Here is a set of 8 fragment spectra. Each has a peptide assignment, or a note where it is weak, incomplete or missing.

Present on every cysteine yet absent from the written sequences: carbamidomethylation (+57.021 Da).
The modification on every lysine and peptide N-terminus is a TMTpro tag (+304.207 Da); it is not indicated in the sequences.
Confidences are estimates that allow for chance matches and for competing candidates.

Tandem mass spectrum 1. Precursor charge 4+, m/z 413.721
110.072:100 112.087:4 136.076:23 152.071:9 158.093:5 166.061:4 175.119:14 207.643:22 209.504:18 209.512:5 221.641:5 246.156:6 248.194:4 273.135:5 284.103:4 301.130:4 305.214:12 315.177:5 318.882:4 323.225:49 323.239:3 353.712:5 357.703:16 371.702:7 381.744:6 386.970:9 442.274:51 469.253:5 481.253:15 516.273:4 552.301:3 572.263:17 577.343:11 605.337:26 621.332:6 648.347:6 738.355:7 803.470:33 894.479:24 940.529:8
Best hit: no confident match
Neutral mass: 1650.855 Da

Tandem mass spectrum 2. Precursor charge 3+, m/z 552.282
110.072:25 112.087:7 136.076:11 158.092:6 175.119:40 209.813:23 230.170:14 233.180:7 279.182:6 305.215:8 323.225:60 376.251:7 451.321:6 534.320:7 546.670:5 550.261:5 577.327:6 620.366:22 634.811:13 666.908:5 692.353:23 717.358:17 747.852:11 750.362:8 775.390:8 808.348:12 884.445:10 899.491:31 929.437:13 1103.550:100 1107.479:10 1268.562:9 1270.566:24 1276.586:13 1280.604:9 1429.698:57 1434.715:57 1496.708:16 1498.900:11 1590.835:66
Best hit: no reliable match
Neutral mass: 1653.824 Da

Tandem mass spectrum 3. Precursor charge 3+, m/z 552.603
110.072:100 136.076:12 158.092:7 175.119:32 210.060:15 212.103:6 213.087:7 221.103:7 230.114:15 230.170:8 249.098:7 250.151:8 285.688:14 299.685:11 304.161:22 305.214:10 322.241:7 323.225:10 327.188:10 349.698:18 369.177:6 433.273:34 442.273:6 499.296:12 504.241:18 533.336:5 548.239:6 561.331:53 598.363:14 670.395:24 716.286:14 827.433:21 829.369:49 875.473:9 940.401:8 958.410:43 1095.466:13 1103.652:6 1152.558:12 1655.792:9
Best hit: none found
Neutral mass: 1654.787 Da

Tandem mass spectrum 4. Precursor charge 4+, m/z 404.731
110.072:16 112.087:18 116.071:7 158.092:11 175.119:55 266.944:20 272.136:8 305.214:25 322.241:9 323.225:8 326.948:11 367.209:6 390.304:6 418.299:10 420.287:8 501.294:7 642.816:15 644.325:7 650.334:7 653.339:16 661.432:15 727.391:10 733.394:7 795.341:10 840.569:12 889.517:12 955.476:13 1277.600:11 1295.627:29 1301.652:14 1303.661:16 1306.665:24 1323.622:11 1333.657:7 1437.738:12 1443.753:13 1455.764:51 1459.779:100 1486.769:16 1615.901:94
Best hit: no confident match
Neutral mass: 1614.895 Da

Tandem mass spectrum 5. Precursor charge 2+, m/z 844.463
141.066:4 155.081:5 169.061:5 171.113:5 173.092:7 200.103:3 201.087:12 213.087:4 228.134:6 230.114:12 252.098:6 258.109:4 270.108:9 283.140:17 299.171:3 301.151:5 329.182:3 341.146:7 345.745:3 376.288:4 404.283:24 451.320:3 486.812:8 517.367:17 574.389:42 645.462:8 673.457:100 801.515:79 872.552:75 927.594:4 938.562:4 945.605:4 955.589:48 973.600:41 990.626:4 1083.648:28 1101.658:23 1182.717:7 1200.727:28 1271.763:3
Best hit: not identified
Neutral mass: 1686.911 Da

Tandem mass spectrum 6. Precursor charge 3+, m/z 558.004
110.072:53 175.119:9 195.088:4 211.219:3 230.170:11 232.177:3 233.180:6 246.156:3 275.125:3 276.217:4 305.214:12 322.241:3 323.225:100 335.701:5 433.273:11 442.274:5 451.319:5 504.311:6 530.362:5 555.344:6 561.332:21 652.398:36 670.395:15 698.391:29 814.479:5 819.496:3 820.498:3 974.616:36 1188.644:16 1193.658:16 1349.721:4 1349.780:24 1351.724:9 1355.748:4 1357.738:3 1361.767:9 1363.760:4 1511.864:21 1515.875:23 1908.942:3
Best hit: no confident match
Neutral mass: 1670.990 Da

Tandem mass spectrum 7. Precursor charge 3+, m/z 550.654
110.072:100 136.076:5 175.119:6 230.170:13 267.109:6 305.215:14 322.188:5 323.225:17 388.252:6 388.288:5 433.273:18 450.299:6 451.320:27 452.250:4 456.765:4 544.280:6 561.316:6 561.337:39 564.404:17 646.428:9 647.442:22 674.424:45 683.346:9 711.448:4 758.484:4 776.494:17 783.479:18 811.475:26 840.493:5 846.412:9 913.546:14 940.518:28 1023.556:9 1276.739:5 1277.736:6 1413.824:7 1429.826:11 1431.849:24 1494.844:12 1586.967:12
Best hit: no confident match
Neutral mass: 1648.940 Da

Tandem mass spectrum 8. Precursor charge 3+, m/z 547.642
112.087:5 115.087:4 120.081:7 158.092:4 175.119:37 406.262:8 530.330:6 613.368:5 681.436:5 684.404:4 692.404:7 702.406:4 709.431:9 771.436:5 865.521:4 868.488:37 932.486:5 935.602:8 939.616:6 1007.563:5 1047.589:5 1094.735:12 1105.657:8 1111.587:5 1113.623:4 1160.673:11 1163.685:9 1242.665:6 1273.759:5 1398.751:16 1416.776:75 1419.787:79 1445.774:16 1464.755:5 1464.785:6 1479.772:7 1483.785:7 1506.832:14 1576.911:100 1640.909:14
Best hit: TFRPSAM[+15.9949]LIER
Reliability: good
Other candidates: -
PTMs: oxidation on M7; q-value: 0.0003; From protein: Laminin subunit beta-1 isoform X1 (LAMB1, A0A9F2N2G9); Protein's organism: Python bivittatus; Neutral mass: 1639.904 Da; Residues the ladder does not order: F2-R3, P4-M7, L8-E10
Peaks accounted for:
112.087 5 imm(R-NH3)
115.087 4 none
120.081 7 imm(F)
158.092 4 y1-NH3
175.119 37 y1
406.262 8 b1
530.330 6 y4
613.368 5 y5-CH4SO
681.436 5 a3
684.404 4 y6-CH4SO
692.404 7 b3-NH3
702.406 4 none
709.431 9 b3
771.436 5 y7-CH4SO
865.521 4 none
868.488 37 y8-CH4SO
932.486 5 y8
935.602 8 none
939.616 6 none
1007.563 5 none
1047.589 5 b7-CH4SO
1094.735 12 none
1105.657 8 none
1111.587 5 b7
1113.623 4 none
1160.673 11 b8-CH4SO
1163.685 9 none
1242.665 6 none
1273.759 5 b9-CH4SO
1398.751 16 none
1416.776 75 none
1419.787 79 none
1445.774 16 none
1464.755 5 none
1464.785 6 none
1479.772 7 none
1483.785 7 none
1506.832 14 none
1576.911 100 none
1640.909 14 precursor

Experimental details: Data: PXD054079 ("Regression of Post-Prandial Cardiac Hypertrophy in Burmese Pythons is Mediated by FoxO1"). Derived from Python bivittatus. Protease used: trypsin. Mass spectrometer: Q Exactive HF-X. Note that fragments of known charge are reported as if singly charged.